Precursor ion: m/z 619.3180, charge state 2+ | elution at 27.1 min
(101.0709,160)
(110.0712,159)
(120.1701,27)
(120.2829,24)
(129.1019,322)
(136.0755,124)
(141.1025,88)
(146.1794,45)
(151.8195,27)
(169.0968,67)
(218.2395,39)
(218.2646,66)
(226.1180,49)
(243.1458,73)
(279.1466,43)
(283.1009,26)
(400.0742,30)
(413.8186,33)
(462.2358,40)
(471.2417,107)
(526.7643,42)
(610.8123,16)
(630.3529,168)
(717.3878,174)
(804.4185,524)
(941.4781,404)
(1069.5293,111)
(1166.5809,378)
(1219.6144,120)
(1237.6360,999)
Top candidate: APQHSSPSRSAL, near certain
Calculated monoisotopic mass: 1236.6211 Da; Precursor error: +0.3 ppm; Share of listed intensity explained: 56%; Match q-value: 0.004; Source protein: Ubiquitin carboxyl-terminal hydrolase 54 (USP54, Q70EL1)
Assigned peaks: [(804.4185, "y8"), (941.4781, "y9"), (1166.5809, "y11"), (717.3878, "y7"), (630.3529, "y6"), (101.0709, "Imm-Q"), (110.0712, "Imm-H"), (1069.5293, "y10"), (471.2417, "y9^2+"), (141.1025, "a2"), (169.0968, "b2"), (226.1180, "internal-PQ"), (279.1466, "b3-H2O"), (526.7643, "y10-NH3^2+"), (462.2358, "y9-H2O^2+")]

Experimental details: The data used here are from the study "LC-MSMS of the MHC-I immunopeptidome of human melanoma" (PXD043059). Sample from Homo sapiens. Recorded for this sample: extract: MHC class I immunoprecipitated peptides. Protease treatment was omitted before the peptides were measured. Data were collected on orbitrap.